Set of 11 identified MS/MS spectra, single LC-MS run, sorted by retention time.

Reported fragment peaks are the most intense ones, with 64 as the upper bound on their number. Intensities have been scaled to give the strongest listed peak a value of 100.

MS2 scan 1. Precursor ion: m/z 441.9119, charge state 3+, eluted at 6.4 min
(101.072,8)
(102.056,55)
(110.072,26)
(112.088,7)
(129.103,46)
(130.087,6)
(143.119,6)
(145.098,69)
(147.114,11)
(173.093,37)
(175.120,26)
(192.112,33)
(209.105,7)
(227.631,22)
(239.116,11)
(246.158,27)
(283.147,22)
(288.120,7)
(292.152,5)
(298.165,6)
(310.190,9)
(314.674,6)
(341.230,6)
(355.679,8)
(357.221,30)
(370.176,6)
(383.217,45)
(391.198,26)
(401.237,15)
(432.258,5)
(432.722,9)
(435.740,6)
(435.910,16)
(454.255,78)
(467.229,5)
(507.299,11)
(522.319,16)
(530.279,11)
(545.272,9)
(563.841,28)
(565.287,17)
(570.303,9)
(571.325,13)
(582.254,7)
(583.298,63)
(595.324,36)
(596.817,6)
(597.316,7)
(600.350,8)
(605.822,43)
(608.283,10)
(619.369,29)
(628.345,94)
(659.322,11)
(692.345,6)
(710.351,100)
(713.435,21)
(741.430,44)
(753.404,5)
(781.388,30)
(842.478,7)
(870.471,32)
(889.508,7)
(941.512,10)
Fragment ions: 102.06 -> E immonium, 110.07 -> H immonium, 112.09 -> R-NH3 immonium, 175.12 -> y1, 192.11 -> y3++, 209.11 -> internal AH, 227.63 -> y4++, 246.16 -> y2, 283.15 -> y5-H2O++, 288.12 -> internal TEG, 292.15 -> y5++, 314.67 -> b6++, 341.23 -> b3, 383.22 -> y3, 432.72 -> y8-H2O++, 435.74 -> b8++, 435.91 -> precursor-H2O+++, 454.26 -> y4, 565.29 -> y5-H2O, 570.30 -> y10++, 571.33 -> b5, 583.30 -> y5, 596.82 -> y11-H2O++, 597.32 -> y11-H2O++ M+1, 600.35 -> a6, 605.82 -> y11++, 628.35 -> b6, 713.44 -> a7, 741.43 -> b7, 753.40 -> y7, 842.48 -> a8, 870.47 -> b8, 941.51 -> b9
Best match: LARTEGLEAHAR
Certainty: 99%
Also possible: none close
Mass error: +6.3 ppm; Intensity explained: 56%; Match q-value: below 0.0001
Further peaks fit a co-eluting peptide: THPTGNVPPHLR/3 at m/z 442.58, with 239.12 -> b2, 522.32 -> y4, 608.28 -> b6, 619.37 -> y5, 889.51 -> y8

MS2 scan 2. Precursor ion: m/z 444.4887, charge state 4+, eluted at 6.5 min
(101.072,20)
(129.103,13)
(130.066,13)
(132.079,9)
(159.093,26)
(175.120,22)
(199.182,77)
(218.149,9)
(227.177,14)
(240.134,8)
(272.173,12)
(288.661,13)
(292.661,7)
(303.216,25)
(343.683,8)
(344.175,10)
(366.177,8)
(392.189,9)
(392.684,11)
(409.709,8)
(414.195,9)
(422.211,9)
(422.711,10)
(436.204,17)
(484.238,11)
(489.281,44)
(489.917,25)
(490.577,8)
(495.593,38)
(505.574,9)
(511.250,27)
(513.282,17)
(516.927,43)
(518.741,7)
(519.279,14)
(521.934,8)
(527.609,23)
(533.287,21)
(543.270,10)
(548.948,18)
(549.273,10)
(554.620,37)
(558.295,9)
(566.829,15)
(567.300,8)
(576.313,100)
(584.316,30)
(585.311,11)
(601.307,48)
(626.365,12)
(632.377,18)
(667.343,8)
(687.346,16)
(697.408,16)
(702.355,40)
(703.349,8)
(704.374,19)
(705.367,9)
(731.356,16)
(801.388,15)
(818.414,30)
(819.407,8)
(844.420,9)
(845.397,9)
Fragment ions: 101.07 -> Q immonium, 175.12 -> y1, 199.18 -> a2, 227.18 -> b2, 288.66 -> y5++, 303.22 -> y2, 343.68 -> y6-H2O++, 344.18 -> y6-NH3++, 409.71 -> y7++, 422.21 -> y11+++, 489.28 -> y4, 513.28 -> internal QRVE, 516.93 -> y13+++, 554.62 -> y14+++, 576.31 -> y5, 687.35 -> y6-NH3, 704.37 -> y6, 801.39 -> y7-NH3, 818.41 -> y7
Best match: LLQRVEAM(ox)NQSGEKR
Certainty: 99%
Also possible: none close
Mass error: +5.7 ppm; Intensity explained: 44%; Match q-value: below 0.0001

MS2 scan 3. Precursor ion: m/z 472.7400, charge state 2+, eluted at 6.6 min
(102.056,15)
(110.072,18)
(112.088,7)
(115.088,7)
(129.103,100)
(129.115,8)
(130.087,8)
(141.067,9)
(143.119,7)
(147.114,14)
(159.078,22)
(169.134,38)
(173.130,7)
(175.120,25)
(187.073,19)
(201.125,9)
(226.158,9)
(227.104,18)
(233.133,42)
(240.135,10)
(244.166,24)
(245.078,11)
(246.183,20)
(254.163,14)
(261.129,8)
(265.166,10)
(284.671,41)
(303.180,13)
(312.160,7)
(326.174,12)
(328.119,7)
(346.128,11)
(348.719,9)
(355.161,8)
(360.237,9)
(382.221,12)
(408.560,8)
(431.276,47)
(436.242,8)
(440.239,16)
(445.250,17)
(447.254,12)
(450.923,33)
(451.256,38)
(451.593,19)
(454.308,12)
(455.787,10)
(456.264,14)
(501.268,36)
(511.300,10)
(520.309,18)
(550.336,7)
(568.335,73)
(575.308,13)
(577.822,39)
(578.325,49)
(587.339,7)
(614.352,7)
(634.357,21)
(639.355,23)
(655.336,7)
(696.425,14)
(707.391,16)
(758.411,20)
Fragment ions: 102.06 -> E immonium, 129.10 -> y1-H2O, 130.09 -> y1-NH3, 147.11 -> y1, 159.08 -> a2, 187.07 -> b2, 501.27 -> y4, 614.35 -> y5, 758.41 -> y7
Best match: GEGSLPEQK
Certainty: 90%
Also possible: none close
Mass error: +4.6 ppm; Intensity explained: 20%; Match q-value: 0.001

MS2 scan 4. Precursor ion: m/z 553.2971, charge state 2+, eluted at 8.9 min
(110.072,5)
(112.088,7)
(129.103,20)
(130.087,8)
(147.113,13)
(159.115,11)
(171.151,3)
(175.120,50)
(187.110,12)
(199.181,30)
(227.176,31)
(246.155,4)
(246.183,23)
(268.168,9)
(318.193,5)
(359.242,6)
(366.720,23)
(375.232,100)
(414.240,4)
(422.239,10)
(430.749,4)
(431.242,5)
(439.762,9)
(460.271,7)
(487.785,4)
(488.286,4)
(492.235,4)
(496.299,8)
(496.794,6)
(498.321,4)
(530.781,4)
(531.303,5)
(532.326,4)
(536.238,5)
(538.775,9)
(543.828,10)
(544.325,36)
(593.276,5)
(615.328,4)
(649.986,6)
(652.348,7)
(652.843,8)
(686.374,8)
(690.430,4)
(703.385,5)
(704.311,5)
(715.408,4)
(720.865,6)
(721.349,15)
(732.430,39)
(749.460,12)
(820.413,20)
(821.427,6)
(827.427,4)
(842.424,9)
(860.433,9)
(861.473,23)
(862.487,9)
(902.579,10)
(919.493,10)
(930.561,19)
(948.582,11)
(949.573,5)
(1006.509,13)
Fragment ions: 129.10 -> y1-H2O, 130.09 -> y1-NH3, 147.11 -> y1, 159.12 -> a2, 187.11 -> b2, 268.17 -> b3-H2O, 492.24 -> y4, 593.28 -> y5, 704.31 -> y6-NH3, 721.35 -> y6, 820.41 -> y7, 827.43 -> b8-NH3, 919.49 -> y8, 1006.51 -> y9
Best match: VSVVQTETDK
Certainty: 99%
Also possible: none close
Mass error: +12.1 ppm; Intensity explained: 19%; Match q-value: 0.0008

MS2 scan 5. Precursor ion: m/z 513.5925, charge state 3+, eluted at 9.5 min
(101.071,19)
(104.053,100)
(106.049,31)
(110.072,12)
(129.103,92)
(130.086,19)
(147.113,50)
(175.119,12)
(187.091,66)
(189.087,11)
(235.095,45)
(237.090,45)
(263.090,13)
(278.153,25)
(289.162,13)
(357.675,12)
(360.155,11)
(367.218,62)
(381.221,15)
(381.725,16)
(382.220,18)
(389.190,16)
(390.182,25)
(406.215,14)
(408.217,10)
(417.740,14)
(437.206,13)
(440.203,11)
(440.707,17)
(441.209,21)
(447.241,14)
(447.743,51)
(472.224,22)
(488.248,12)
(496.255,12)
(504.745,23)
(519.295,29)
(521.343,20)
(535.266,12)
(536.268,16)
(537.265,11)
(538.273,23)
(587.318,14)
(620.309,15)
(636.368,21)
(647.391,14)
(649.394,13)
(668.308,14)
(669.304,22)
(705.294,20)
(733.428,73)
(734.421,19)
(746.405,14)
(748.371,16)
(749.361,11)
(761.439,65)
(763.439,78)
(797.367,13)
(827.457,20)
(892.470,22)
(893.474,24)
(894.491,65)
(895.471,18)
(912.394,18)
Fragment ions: 101.07 -> Q immonium, 104.05 -> M immonium, 129.10 -> y1-H2O, 130.09 -> y1-NH3, 147.11 -> y1, 360.16 -> internal PDF, 367.22 -> y6++, 417.74 -> y7++, 488.25 -> internal PDFK, 521.34 -> y4, 587.32 -> internal PDFKV, 636.37 -> y5, 705.29 -> b6, 733.43 -> y6
Best match: M(ox)DKQGETPDFKVK
Certainty: 90%
Also possible: none close
Mass error: +7.2 ppm; Intensity explained: 32%; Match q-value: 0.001

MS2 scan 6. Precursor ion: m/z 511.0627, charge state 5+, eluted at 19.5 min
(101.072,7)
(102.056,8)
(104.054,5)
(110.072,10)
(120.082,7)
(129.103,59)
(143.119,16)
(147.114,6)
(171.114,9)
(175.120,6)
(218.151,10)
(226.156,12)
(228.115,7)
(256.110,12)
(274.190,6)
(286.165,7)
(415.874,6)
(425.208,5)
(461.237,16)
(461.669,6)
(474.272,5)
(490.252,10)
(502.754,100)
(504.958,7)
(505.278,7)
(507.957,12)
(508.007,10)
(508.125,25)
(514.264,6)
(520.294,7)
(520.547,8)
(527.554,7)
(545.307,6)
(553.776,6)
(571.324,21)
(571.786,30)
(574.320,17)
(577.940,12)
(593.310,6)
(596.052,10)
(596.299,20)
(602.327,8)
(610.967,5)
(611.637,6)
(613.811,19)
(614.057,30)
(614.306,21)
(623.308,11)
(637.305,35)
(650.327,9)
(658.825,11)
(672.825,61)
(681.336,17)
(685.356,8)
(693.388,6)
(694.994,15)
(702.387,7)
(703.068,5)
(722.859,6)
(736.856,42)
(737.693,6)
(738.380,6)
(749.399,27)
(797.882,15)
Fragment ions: 102.06 -> E immonium, 104.05 -> M immonium, 110.07 -> H immonium, 120.08 -> F immonium, 143.12 -> a2, 171.11 -> b2, 175.12 -> y1, 226.16 -> b5-H2O++, 577.94 -> y14+++, 610.97 -> y15+++, 694.99 -> y17+++, 737.69 -> y18+++, 797.88 -> y13++
Best match: VAAVKHDVHGFEMDRPGKDTWR
Certainty: 90%
Also possible: none close
Mass error: +8.7 ppm; Intensity explained: 14%; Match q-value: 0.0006

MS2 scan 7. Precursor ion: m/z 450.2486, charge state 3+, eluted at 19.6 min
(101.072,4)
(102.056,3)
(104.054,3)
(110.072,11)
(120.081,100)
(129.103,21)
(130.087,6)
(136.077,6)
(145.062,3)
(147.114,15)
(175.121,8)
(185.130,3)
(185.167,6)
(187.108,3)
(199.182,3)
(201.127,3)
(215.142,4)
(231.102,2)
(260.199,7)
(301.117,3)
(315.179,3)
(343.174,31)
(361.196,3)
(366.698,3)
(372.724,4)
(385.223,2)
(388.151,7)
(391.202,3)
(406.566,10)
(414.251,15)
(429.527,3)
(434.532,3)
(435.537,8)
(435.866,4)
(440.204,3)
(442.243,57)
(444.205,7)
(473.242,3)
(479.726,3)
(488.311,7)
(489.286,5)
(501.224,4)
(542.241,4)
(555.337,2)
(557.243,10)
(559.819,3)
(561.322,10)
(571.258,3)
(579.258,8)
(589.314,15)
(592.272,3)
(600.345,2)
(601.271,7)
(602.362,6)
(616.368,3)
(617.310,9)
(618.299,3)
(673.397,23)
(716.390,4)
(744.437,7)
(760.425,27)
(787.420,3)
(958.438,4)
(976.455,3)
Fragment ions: 101.07 -> Q immonium, 102.06 -> E immonium, 120.08 -> F immonium, 129.10 -> y1-H2O, 130.09 -> y1-NH3, 145.06 -> internal SG, 147.11 -> y1, 260.20 -> y2, 301.12 -> internal GQD, 315.18 -> a3, 343.17 -> b3, 388.15 -> internal SGQD, 391.20 -> internal VFSG, 414.25 -> a4, 442.24 -> b4, 479.73 -> b9-H2O++, 488.31 -> y4, 561.32 -> a5, 589.31 -> b5, 616.37 -> y5, 673.40 -> y6, 760.43 -> y7, 958.44 -> b9-H2O, 976.46 -> b9
Best match: RGEVFSGQDIIK
Certainty: 99%
Also possible: none close
Mass error: +6.9 ppm; Intensity explained: 66%; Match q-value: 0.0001

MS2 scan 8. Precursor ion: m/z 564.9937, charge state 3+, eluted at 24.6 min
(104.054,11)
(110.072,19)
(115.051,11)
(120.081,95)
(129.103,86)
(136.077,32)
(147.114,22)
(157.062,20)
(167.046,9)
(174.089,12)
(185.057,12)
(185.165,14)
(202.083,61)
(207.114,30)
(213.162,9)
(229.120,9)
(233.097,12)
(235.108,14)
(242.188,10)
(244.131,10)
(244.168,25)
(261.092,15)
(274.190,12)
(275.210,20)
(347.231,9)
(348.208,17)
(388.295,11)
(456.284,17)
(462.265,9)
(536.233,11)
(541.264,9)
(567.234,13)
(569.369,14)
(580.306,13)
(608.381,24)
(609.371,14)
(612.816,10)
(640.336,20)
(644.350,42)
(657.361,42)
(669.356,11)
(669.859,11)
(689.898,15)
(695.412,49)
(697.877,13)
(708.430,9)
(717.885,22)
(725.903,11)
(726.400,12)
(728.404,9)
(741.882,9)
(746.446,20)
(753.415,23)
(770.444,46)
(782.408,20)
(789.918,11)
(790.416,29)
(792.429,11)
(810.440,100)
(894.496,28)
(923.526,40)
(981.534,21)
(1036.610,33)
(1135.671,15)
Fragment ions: 129.10 -> y1-H2O, 136.08 -> Y immonium, 147.11 -> y1, 174.09 -> a2, 185.06 -> b2-NH3, 185.17 -> internal VL-CO, 202.08 -> b2, 213.16 -> internal VL, 229.12 -> internal LD, 242.19 -> internal LK, 244.13 -> internal DK, 275.21 -> y2, 348.21 -> y6++, 388.30 -> y3, 456.28 -> internal LDKV, 462.27 -> y8++, 541.26 -> b5-NH3, 608.38 -> y5, 640.34 -> b6-NH3, 657.36 -> b6, 689.90 -> y12++, 695.41 -> y6, 746.45 -> y13++, 753.42 -> b7-NH3, 770.44 -> b7, 792.43 -> y7-H2O, 810.44 -> y7, 923.53 -> y8, 981.53 -> b9-NH3, 1036.61 -> y9, 1135.67 -> y10
Best match: SNLDKVLIDSGYLKK
Certainty: 99%
Also possible: none close
Mass error: +8.0 ppm; Intensity explained: 58%; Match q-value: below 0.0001

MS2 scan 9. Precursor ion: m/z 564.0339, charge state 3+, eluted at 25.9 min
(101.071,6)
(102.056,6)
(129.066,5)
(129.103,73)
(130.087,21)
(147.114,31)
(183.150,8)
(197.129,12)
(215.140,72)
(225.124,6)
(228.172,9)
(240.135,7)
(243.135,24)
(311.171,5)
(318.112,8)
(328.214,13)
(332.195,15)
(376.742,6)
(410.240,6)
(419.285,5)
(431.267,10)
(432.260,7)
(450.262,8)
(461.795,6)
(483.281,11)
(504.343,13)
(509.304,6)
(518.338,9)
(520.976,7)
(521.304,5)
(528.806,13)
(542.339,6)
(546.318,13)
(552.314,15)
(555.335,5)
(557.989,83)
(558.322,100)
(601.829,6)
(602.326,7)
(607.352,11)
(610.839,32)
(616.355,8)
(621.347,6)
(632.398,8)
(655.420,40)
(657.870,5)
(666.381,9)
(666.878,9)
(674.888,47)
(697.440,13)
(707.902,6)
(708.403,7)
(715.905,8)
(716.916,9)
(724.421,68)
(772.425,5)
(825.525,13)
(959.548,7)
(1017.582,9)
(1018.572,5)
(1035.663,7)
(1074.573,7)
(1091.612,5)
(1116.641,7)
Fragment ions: 129.10 -> y1-H2O, 130.09 -> y1-NH3, 147.11 -> y1, 228.17 -> y2-H2O, 328.21 -> b6++, 376.74 -> b7++, 461.80 -> b9++, 518.34 -> b10++, 542.34 -> b5, 655.42 -> b6, 825.53 -> y9, 1035.66 -> b10
Best match: SRIGKLPIGIPGGVVVK
Certainty: 90%
Also possible: none close
Mass error: +7.9 ppm; Intensity explained: 23%; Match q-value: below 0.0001

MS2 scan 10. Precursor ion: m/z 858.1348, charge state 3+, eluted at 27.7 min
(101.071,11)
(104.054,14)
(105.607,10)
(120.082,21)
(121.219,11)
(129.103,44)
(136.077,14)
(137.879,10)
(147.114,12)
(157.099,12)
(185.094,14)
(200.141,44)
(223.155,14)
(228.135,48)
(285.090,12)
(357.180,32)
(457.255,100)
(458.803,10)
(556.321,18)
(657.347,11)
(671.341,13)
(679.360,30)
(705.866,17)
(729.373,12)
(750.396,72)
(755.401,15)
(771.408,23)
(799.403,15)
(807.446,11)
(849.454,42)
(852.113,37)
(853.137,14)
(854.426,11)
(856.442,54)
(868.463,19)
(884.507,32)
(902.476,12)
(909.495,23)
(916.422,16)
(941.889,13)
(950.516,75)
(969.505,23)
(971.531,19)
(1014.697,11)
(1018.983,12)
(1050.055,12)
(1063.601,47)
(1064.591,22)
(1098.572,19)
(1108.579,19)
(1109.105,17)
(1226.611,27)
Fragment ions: 136.08 -> Y immonium, 200.14 -> a2, 228.14 -> b2, 357.18 -> b3, 679.36 -> y5, 705.87 -> b13++, 750.40 -> y6, 755.40 -> b7, 849.45 -> y7, 852.11 -> precursor-H2O+++, 909.50 -> y16++, 950.52 -> y8, 1050.06 -> y19-H2O++, 1063.60 -> y9, 1109.11 -> b21-H2O++
Best match: NLEVNGKPVKDTDVLTVAINNYR
Certainty: 90%
Also possible: none close
Mass error: +6.6 ppm; Intensity explained: 42%; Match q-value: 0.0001

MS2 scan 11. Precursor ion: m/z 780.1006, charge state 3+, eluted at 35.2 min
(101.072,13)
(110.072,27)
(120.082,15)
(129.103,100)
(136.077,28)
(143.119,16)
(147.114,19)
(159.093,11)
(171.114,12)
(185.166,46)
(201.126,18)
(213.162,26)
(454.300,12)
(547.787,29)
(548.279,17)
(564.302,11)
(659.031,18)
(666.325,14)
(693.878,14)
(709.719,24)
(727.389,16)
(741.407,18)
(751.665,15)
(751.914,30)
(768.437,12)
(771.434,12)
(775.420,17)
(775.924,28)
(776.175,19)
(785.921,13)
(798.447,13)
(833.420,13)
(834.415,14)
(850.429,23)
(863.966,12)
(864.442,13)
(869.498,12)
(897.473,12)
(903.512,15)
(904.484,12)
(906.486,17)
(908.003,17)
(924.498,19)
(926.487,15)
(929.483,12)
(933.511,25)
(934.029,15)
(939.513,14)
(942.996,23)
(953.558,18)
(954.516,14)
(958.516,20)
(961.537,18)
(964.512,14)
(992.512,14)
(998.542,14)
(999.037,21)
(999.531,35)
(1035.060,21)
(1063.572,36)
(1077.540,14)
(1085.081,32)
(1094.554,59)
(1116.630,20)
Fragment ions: 120.08 -> F immonium, 129.10 -> y1-H2O, 136.08 -> Y immonium, 147.11 -> y1, 185.17 -> a2, 213.16 -> b2, 454.30 -> b5, 547.79 -> y9++, 771.43 -> b14-H2O++, 833.42 -> y7-NH3, 850.43 -> y7, 943.00 -> y15++, 953.56 -> b9, 999.53 -> y16++, 1063.57 -> y18++, 1077.54 -> y9-NH3, 1094.55 -> y9, 1116.63 -> b10
Best match: LVAGLKEEIYKPFALFEENK
Certainty: 90%
Also possible: none close
Mass error: +7.7 ppm; Intensity explained: 41%; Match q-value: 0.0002

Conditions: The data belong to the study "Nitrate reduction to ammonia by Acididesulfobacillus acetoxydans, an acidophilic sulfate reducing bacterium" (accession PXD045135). Sample organism: Acididesulfobacillus acetoxydans. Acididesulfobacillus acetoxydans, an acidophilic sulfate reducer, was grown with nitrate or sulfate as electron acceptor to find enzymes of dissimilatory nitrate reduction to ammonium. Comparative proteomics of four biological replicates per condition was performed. Recorded for this sample: strain: DSM 29876; material: cells; medium: anoxic basal medium with glycerol and yeast extract; time: mid-exponential phase; treatment: sulfate as electron acceptor (20 mM sulfate). The digestion used trypsin. MS2 spectra: HCD, acquired on Orbitrap Exploris 480.